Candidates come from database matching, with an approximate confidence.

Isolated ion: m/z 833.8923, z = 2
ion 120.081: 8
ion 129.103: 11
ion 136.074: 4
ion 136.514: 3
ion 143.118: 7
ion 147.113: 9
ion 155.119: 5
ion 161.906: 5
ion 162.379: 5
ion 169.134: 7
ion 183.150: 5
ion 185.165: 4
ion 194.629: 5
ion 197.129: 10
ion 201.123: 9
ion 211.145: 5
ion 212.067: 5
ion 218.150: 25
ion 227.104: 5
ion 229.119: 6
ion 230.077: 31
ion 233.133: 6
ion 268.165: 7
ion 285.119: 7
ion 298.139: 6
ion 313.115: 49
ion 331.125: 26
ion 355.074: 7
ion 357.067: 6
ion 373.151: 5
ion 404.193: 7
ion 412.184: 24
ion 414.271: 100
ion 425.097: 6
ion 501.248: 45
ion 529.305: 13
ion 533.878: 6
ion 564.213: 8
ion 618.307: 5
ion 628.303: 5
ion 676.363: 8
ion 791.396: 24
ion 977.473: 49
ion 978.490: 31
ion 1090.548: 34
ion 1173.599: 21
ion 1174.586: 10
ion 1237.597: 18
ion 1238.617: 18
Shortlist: {"DNTVM(+15.99)IWDFDPVAK": 0.99}
Modified residues: oxidation on M5
Calculated monoisotopic mass: 1665.7709 Da
Explained intensity: 69%
Cleavages seen: 11 of 13
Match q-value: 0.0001
Marked peaks: 147.113 y1, 218.150 y2, 414.271 y4, 529.305 y5, 676.363 y6, 791.396 y7, 977.473 y8, 1090.548 y9, 1237.597 y10, 230.077 b2, 331.125 b3, 129.103 y1-H2O, 201.123 y2-NH3, 1173.599 y10-CH4SO, 212.067 b2-H2O, 313.115 b3-H2O, 412.184 b4-H2O, 169.134 int. PV-CO, 197.129 int. PV, 268.165 int. PVA, 564.213 int. WDFD, 120.081 imm F

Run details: The study covers Spodoptera frugiperda and Trichoplusia ni. Sample details: strain: High Five; material: cells; extract: tryptic peptides, high pH reversed-phase prefractionated; method: MaxQuant Andromeda peak list, HCD FTMS. Proteolysis: trypsin. Where isotope peaks gave a fragment's charge, it was converted to its singly charged m/z.